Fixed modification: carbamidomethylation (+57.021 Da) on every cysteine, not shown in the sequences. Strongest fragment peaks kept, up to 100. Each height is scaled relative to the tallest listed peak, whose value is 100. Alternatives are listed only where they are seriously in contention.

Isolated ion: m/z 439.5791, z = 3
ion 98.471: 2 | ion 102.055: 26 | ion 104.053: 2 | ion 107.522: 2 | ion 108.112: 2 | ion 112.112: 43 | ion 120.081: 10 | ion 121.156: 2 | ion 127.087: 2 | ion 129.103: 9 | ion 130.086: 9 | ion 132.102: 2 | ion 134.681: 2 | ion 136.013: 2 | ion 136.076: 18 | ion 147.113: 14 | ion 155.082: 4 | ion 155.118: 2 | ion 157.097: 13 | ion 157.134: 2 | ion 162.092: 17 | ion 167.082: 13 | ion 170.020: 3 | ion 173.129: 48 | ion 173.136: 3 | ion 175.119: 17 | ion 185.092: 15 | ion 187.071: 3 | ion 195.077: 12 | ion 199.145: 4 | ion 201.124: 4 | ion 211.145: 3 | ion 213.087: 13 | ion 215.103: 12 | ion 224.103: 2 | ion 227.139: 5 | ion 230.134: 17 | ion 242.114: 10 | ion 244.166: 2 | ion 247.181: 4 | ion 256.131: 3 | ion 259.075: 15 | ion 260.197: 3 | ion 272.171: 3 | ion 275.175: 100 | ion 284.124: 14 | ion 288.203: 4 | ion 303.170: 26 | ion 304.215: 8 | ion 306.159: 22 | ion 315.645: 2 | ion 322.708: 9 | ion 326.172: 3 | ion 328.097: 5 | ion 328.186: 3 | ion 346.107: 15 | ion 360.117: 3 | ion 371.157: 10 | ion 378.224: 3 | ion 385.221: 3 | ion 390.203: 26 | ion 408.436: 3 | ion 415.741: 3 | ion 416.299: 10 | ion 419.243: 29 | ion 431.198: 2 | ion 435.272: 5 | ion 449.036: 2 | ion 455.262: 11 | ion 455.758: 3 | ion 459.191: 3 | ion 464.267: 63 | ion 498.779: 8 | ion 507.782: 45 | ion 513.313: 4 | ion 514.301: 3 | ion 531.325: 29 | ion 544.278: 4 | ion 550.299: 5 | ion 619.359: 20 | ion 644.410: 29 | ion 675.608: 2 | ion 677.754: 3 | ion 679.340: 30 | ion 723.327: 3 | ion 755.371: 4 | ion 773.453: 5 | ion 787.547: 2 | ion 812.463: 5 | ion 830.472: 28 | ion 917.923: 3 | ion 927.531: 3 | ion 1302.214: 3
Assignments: y_1 at 147.113 | y_2 at 260.197 | y_3 at 416.299 | y_4 at 531.325 | y_5 at 644.410 | y_5^2 at 322.708 | y_6 at 773.453 | y_7 at 830.472 | y_7^2 at 415.741 | y_8 at 927.531 | y_8^2 at 464.267 | y_9^2 at 507.782 | b_2 at 303.170 | b_3 at 390.203 | b_5 at 544.278 | y_1-H2O at 129.103 | y_1-NH3 at 130.086 | y_4-H2O at 513.313 | y_4-NH3 at 514.301 | y_6-H2O^2 at 378.224 | y_7-H2O at 812.463 | y_8-H2O^2 at 455.262 | y_8-NH3^2 at 455.758 | y_9-H2O^2 at 498.779 | a_1 at 162.092 | a_2 at 275.175 | int. PG-CO at 127.087 | int. PG at 155.082 | int. SP-CO at 157.097 | int. SP-H2O at 167.082 | int. LS-CO at 173.129 | int. SP at 185.092 | int. GE at 187.071 | int. LS at 201.124 | int. SPG-H2O at 224.103 | int. SPG at 242.114 | int. PGE at 284.124 | int. SPGE at 371.157 | int. LDR at 385.221 | immonium E at 102.055 | immonium Y at 136.076
First choice: [Delta:H(2)C(2)]-YLSPGELDRIK (0.90)
Monoisotopic mass: 1315.7136 Da; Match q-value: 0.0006; Protein: Allophycocyanin alpha chain (apcA, Q01951); Position in protein: 17-27; Protein's organism: Synechocystis sp.; Measured neutral mass: 1315.715 Da; Order taken from the database: Y1-L2

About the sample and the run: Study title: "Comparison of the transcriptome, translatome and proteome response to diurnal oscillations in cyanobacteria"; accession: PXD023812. The biological material was derived from Synechocystis sp. PCC 6803 substr. GT-I. Sample conditions: strain: PCC 6803 substrain GT-I; material: cells; medium: BG-11; setting: turbidostat photobioreactor, artificial day-night light regime, 7% CO2. The protease used was trypsin. Acquisition details: instrument Q Exactive HF, fragmentation HCD.